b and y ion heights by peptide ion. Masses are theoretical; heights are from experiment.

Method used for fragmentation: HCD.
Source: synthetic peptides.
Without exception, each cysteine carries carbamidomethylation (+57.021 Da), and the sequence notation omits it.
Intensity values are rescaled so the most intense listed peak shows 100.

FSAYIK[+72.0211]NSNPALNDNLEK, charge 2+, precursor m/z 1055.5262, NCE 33
147.113 6 y1
235.108 17 b2
276.155 10 y2
306.145 32 b3
389.239 6 y3
469.208 22 b4
503.282 23 y4
507.267 2 y9 2+
564.288 4 y10 2+
582.292 6 b5
618.309 20 y5
732.352 38 y6
782.408 5 b6
845.436 23 y7
896.451 3 b7
916.473 6 y8
983.483 2 b8
1013.526 100 y9
1127.569 19 y10
1214.601 28 y11
1328.644 35 y12
1528.760 31 y13
1641.844 8 y14

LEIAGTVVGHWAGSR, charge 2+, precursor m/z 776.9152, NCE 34
175.119 30 y1
243.134 100 b2
262.151 2 y2
319.172 10 y3
356.218 24 b3
385.688 3 y7 2+
390.210 16 y4
427.255 3 b4
435.222 6 y8 2+
484.277 2 b5
484.757 4 y9 2+
535.281 4 y10 2+
563.791 14 y11 2+
576.289 19 y5
585.324 5 b6
599.310 20 y12 2+
655.852 19 y13 2+
684.393 2 b7
713.348 20 y6
720.373 4 y14 2+
770.369 76 y7
869.438 77 y8
968.506 44 y9
977.541 2 b10
1069.554 25 y10
1126.575 86 y11
1163.621 3 b11
1197.612 77 y12
1310.696 27 y13
1439.739 3 y14

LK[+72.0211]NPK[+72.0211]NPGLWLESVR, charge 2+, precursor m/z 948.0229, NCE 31
175.119 26 y1
274.187 4 y2
314.207 84 b2
361.219 9 y3
428.250 31 b3
490.262 15 y4
525.303 3 b4
603.346 10 y5
685.875 4 y11 2+
725.419 8 b5
734.401 27 y12 2+
789.425 14 y6
791.423 3 y13 2+
902.509 4 y7
959.531 2 y8
1056.584 100 y9
1170.627 37 y10
1370.743 1 y11
1467.795 91 y12
1581.838 32 y13

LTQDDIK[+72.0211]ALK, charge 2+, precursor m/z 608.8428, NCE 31
147.113 100 y1
215.139 62 b2
260.197 32 y2
322.721 2 y5 2+
331.234 31 y3
343.198 1 b3
380.234 2 y6 2+
501.777 25 y8 2+
531.350 49 y4
535.790 9 b9 2+
552.301 26 y9 2+
573.251 12 b5
644.434 19 y5
759.461 38 y6
874.488 67 y7
957.489 3 b8
1002.547 74 y8
1103.594 23 y9